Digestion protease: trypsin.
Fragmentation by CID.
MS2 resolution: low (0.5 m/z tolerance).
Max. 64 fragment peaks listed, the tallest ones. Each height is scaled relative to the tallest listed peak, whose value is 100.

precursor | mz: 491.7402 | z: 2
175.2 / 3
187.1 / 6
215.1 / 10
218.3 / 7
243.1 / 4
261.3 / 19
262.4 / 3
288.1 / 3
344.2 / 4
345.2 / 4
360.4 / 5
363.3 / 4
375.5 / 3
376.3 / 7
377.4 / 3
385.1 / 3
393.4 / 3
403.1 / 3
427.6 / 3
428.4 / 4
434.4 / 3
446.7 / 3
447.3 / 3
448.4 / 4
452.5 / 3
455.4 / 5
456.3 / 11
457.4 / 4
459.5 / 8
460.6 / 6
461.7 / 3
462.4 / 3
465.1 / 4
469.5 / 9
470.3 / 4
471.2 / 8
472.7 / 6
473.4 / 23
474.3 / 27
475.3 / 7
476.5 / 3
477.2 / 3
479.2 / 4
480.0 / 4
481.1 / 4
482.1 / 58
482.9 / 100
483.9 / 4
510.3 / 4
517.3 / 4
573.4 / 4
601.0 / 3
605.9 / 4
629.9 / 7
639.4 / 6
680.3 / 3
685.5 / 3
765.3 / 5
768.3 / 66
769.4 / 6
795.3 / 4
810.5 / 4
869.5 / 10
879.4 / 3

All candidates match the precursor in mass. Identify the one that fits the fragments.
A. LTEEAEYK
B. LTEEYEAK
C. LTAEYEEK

Selected: B, LTEEYEAK.

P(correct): 0.95
Ions assigned:
187.1,a2
215.1,b2
218.3,y2
344.2,b3
455.4,b4-H2O
473.4,b4
482.9,p-H2O++
510.3,y4
639.4,y5
765.3,b6
768.3,y6
769.4,y6 M+1
869.5,y7